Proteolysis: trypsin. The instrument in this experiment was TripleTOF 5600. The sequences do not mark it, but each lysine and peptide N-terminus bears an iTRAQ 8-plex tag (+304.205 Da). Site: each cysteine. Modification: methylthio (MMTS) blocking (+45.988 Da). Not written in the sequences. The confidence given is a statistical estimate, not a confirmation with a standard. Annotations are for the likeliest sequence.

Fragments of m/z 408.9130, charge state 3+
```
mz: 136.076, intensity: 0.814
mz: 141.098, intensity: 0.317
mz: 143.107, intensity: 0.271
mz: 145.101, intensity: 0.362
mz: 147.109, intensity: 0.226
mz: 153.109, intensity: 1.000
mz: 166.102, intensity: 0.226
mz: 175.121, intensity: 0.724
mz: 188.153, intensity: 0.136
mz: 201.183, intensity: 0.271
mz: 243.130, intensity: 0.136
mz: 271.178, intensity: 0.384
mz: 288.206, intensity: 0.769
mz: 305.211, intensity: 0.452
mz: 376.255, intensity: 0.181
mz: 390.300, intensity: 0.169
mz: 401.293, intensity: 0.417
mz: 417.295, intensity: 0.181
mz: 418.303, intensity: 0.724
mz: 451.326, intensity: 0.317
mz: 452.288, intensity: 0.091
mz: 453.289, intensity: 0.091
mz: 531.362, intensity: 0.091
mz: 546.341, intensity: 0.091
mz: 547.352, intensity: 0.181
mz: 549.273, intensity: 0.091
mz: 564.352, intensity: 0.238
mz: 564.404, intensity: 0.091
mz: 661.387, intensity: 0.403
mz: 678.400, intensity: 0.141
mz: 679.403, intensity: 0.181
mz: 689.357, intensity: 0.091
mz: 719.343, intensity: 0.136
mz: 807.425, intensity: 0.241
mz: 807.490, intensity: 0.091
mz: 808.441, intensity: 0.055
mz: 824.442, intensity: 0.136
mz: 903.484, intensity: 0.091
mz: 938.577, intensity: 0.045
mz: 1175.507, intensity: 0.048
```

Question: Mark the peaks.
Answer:
m/z 136.076: imm(Y)
m/z 288.206: y2+
m/z 175.121: y1+
m/z 418.303: b1+
m/z 401.293: y3+
m/z 661.387: b3+
m/z 271.178: y2-NH3+
m/z 807.425: y6+
m/z 564.352: y4+
m/z 547.352: b2+
m/z 390.300: a1+
m/z 678.400: y5+
m/z 824.442: b4+
m/z 546.341: y4-H2O+

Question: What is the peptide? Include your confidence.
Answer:
- IENYLLR (prob. 0.95)